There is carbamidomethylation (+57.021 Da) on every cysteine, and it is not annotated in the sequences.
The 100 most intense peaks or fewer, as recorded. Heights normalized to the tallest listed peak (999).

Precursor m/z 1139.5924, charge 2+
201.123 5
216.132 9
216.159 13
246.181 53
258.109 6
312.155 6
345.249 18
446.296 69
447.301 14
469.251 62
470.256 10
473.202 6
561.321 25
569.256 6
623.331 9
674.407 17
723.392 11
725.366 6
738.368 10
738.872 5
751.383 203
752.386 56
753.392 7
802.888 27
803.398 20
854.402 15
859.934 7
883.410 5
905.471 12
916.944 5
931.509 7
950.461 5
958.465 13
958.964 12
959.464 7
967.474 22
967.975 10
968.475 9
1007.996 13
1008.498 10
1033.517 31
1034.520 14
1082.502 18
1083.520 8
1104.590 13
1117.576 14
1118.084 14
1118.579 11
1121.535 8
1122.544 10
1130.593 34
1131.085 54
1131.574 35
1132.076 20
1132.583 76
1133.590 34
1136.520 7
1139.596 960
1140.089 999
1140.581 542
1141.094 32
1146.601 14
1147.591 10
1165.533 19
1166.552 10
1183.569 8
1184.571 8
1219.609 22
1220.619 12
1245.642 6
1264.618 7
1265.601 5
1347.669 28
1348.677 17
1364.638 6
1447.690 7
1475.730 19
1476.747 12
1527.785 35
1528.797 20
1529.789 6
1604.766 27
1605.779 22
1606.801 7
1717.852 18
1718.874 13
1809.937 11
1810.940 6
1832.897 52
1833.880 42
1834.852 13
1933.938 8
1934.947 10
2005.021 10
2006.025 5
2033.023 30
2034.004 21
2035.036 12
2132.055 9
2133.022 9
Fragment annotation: {"246.181": "y2 +VK", "345.249": "y3 +V", "446.296": "y4 +T", "561.321": "y5 +D", "674.407": "y6 +L", "931.509": "y8 +QE", "1146.601": "y10 +SQ", "1245.642": "y11 +V", "1527.785": "y14 +PGQ", "1809.937": "y17 +PGQ", "469.251": "b5", "623.331": "b7 +PG", "751.383": "b8 +Q", "905.471": "b10 +PG", "1033.517": "b11 +Q", "1132.583": "b12 +V", "1219.609": "b13 +S", "1347.669": "b14 +Q", "1475.730": "b15 +Q", "738.368": "b15^2+", "1604.766": "b16 +E", "802.888": "b16^2+", "1717.852": "b17 +L", "1832.897": "b18 +D", "916.944": "b18^2+", "1933.938": "b19 +T", "967.474": "b19^2+", "2033.023": "b20 +V", "2132.055": "b21 +V", "958.465": "b19-H2O^2+", "1007.996": "b20-H2O^2+", "723.392": "a8", "1104.590": "a12", "1130.593": "p-H2O^2+", "1131.085": "p-NH3^2+", "1139.596": "p^2+", "201.123": "TV internal", "258.109": "QE internal", "473.202": "SQQE internal", "447.301": "y4 isotope", "470.256": "b5 isotope", "738.872": "b15^2+ isotope", "752.386": "b8 isotope", "753.392": "b8 2nd isotope", "958.964": "b19-H2O^2+ isotope", "959.464": "b19-H2O^2+ 2nd isotope", "967.975": "b19^2+ isotope", "968.475": "b19^2+ 2nd isotope", "1008.498": "b20-H2O^2+ isotope", "1034.520": "b11 isotope", "1133.590": "b12 isotope", "1140.089": "p^2+ isotope", "1220.619": "b13 isotope", "1348.677": "b14 isotope", "1528.797": "y14 isotope", "1529.789": "y14 2nd isotope", "1605.779": "b16 isotope", "1810.940": "y17 isotope", "1934.947": "b19 isotope"}
Proposed peptide: [Delta:H(2)C(2)]-RGAGTPGQPGQVSQQELDTVVK (prob. 30%); or another sequence or form (prob. 70%)

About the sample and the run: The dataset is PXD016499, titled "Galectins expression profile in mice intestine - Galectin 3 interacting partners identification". The biological material was derived from Mus musculus. Sample conditions: strain: C57BL/6; material: jejunum enterocytes. Peptides were generated by digestion with trypsin. Fragmentation used: HCD.